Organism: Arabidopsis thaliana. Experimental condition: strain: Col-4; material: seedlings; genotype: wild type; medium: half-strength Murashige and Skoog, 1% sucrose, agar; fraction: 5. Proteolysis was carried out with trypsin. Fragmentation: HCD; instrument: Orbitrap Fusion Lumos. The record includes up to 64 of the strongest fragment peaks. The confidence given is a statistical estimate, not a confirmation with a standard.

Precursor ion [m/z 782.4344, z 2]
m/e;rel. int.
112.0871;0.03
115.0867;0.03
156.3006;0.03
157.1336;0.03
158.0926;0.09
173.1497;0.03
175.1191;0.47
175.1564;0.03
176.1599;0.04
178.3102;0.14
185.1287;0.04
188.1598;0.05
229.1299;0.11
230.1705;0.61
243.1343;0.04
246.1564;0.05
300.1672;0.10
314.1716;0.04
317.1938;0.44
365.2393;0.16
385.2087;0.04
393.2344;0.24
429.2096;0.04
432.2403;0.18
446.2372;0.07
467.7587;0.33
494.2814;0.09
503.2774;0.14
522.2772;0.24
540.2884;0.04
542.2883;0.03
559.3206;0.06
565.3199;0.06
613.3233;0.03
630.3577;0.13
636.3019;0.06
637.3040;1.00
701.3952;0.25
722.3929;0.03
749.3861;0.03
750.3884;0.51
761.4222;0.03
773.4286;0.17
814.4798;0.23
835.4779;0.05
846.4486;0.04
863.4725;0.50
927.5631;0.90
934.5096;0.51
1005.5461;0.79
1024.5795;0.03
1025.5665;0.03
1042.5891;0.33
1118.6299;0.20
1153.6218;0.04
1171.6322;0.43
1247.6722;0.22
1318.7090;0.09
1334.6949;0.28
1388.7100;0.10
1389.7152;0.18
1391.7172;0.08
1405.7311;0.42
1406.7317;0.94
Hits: {"[TMT6plex]-YEDLLAAIEAAR": "99%"}
PTMs: a TMT 6/10/11-plex tag on the N-terminus
Mass error: +2.3 ppm
Share of listed intensity explained: 74%
Cleavages seen: 11 of 11
Peaks accounted for:
112.0871 → imm R-NH3
157.1336 → internal-LA-CO
158.0926 → y1-NH3
175.1191 → y1
185.1287 → internal-LA
229.1299 → y2-NH3
230.1705 → whole tag
243.1343 → internal-IE
246.1564 → y2
300.1672 → y3-NH3
314.1716 → internal-AIE
317.1938 → y3
365.2393 → a1
385.2087 → internal-AAIE
393.2344 → b1
429.2096 → y4-NH3
446.2372 → y4
494.2814 → a2
522.2772 → b2
542.2883 → y5-NH3
559.3206 → y5
630.3577 → y6
637.3040 → b3
701.3952 → y7
722.3929 → a4
750.3884 → b4
773.4286 → precursor-H2O++
814.4798 → y8
835.4779 → a5
863.4725 → b5
927.5631 → y9
934.5096 → b6
1005.5461 → b7
1024.5795 → y10-H2O
1025.5665 → y10-NH3
1042.5891 → y10
1118.6299 → b8
1153.6218 → y11-H2O
1171.6322 → y11
1247.6722 → b9
1318.7090 → b10